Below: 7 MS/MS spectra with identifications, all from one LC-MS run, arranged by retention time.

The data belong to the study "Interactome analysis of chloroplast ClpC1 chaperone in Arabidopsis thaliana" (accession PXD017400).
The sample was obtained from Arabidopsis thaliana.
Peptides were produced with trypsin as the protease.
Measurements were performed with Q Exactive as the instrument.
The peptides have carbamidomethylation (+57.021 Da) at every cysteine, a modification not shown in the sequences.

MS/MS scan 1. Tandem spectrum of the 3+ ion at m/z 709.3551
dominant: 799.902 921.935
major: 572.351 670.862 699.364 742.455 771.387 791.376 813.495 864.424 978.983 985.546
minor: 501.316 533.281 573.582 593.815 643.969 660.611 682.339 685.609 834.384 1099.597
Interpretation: AVLDEGGSGPGSNGDAAVATRPK
Confidence: near certain
Mods: none
Cleavages seen: 13 of 22
Peak annotations:
799.902	y18++
921.935	y20++
864.424	y19++
670.862	y14++
699.364	y15++
771.387	y17++
813.495	y8
572.351	y5
985.546	y10
742.455	y7
501.316	y4
1099.597	y11
593.815	y12++

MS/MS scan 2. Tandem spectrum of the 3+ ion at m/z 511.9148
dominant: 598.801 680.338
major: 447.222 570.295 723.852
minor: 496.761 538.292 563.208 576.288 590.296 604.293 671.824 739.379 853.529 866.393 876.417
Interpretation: SSYGFVHYFDRR
Confidence: near certain
Mods: none
Cleavages seen: 6 of 11
Peak annotations:
598.801	y9++
680.338	y10++
723.852	y11++
570.295	y8++
447.222	y6++
496.761	y7++
590.296	y9-NH3++
671.824	y10-NH3++
876.417	y6-NH3
576.288	y4-NH3

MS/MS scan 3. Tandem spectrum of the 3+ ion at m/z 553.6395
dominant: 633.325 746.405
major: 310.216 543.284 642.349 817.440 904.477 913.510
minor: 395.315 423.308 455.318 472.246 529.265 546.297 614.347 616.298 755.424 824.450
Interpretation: GLKDEVLSALSQEAAK
Confidence: very likely
Mods: none
Cleavages seen: 7 of 15
Peak annotations:
633.325	y6
746.405	y7
642.349	b6
904.477	y9
817.440	y8
913.510	b9
543.284	b5
546.297	y5
755.424	b7
529.265	y5-NH3
472.246	int KDEV
824.450	b8-H2O
614.347	y12-H2O++
616.298	y6-NH3

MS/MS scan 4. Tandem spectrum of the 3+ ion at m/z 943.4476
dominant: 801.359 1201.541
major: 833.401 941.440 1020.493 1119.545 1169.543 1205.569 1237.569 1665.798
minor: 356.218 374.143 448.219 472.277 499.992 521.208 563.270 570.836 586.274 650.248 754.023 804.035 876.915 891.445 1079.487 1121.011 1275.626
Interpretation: LLEAPM(ox)EFESGGEFGVVEAEKDWSR
Confidence: very likely
Mods: oxidation on M6
Cleavages seen: 10 of 24
Peak annotations:
1201.541	y21++
1169.543	y21-CH4SO++
1020.493	y8
1119.545	y9
1665.798	y15
941.440	y17++
833.401	y15++
1079.487	y19++
1275.626	y11
356.218	b3
650.248	int PM(ox)EFE
891.445	y7
876.915	y16++
521.208	int PM(ox)EF

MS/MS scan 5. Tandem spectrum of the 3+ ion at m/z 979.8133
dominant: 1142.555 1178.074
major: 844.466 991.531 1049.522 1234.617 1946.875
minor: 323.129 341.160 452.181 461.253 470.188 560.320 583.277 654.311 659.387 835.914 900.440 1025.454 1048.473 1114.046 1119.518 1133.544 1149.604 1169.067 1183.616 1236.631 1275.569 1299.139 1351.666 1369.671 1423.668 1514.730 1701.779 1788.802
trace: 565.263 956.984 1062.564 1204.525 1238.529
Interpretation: (pyro)-QAGTELAGENALERYDSSAFGQVVATNR
Confidence: very likely
Mods: cyclisation to pyroglutamate on the N-terminus
Cleavages seen: 19 of 27
Peak annotations:
1178.074	y22++
1142.555	y21++
1234.617	y23++
991.531	y9
844.466	y8
1049.522	y19++
1946.875	b19
452.181	b5-H2O
1133.544	y21-H2O++
470.188	b5
1114.046	y20++
1169.067	y22-H2O++
1236.631	y12
1701.779	b16
583.277	b6
560.320	y5
1299.139	y24++
1788.802	b17
835.914	y15++
659.387	y6
1369.671	y26-NH3++
461.253	y4
654.311	b7
1025.454	b11
1423.668	b14
900.440	y16++
1149.604	y11
1351.666	y13
1514.730	y14
956.984	y17++
1062.564	y10
565.263	b6-H2O

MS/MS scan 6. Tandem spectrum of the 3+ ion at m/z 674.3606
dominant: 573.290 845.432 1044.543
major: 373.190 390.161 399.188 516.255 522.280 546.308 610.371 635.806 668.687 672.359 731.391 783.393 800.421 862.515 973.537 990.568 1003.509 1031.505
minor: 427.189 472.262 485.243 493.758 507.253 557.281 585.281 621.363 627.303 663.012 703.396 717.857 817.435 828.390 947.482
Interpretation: RLFEGQNWQQLVEFVK
Confidence: very likely
Mods: none
Cleavages seen: 6 of 15
Peak annotations:
845.432	b7
731.391	b6
862.515	y7
668.687	p-NH3+++
516.255	b8++
990.568	y8
973.537	y8-NH3
546.308	b4
1031.505	b8
635.806	b10-NH3++
621.363	y5
817.435	a7
828.390	b7-NH3
507.253	b8-H2O++
703.396	a6

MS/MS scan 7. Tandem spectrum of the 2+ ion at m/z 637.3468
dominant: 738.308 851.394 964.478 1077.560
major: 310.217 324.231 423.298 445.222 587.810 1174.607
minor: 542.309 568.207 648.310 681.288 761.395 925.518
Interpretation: VPLEPSFVETR
Confidence: very likely
Mods: none
Cleavages seen: 3 of 10
Peak annotations:
964.478	y8
1077.560	y9
587.810	y10++
310.217	b3
1174.607	y10